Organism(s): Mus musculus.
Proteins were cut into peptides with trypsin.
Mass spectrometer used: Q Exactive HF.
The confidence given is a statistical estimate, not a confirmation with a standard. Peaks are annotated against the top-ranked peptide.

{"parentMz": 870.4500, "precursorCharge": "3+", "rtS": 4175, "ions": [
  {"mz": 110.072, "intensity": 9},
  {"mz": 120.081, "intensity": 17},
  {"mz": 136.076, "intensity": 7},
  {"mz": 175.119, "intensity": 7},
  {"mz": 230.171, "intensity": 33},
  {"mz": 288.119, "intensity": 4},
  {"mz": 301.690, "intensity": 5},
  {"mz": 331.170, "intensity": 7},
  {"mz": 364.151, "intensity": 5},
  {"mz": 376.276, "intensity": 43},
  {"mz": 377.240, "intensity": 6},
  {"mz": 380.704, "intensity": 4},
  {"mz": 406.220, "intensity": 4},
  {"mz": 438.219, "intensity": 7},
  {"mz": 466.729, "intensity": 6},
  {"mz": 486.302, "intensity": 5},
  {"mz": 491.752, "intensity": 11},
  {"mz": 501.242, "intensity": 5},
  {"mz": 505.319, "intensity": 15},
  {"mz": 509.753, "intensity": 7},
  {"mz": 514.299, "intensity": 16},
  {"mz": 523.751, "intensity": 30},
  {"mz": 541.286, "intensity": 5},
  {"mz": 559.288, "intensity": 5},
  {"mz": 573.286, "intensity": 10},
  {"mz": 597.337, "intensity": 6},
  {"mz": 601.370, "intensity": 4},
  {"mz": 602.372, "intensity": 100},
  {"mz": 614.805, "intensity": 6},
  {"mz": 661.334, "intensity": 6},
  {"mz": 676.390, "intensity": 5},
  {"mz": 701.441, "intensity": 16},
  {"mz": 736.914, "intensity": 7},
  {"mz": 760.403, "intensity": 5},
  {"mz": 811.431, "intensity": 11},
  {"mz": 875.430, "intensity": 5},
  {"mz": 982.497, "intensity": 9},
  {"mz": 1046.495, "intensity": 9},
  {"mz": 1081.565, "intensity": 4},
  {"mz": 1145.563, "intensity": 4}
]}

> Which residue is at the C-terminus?
Lysine (K).

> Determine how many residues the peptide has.
Residues: 19.

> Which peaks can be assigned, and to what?
110.072 is imm H | 120.081 is imm F | 230.171 is intact tag | 288.119 is internal-TGE | 301.690 is y3^2 | 331.170 is b3^2 | 364.151 is internal-FTD | 376.276 is y1 | 377.240 is b1 | 380.704 is b4^2 | 438.219 is b5^2 | 466.729 is b6^2 | 486.302 is a2 | 505.319 is y2 | 514.299 is b2 | 523.751 is b7^2 | 573.286 is b8^2 | 597.337 is b3-CH4SO | 602.372 is y3 | 614.805 is b9-H2O^2 | 661.334 is b3 | 701.441 is y4 | 760.403 is b4 | 811.431 is b5-CH4SO | 875.430 is b5 | 982.497 is b7-CH4SO | 1046.495 is b7 | 1081.565 is b8-CH4SO | 1145.563 is b8

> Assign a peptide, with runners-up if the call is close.
[+229.1629]-FHM[+15.9949]VDGNVTGEFTDLVPEK[+229.1629] - high

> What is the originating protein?
Activator of 90 kDa heat shock protein ATPase homolog 1 (Ahsa1, Q8BK64), residues 250 to 268.

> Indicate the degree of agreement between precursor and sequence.
+1.3 ppm, based on a calculated m/z of 870.4489.

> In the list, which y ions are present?
y1, y2, y3 and y4.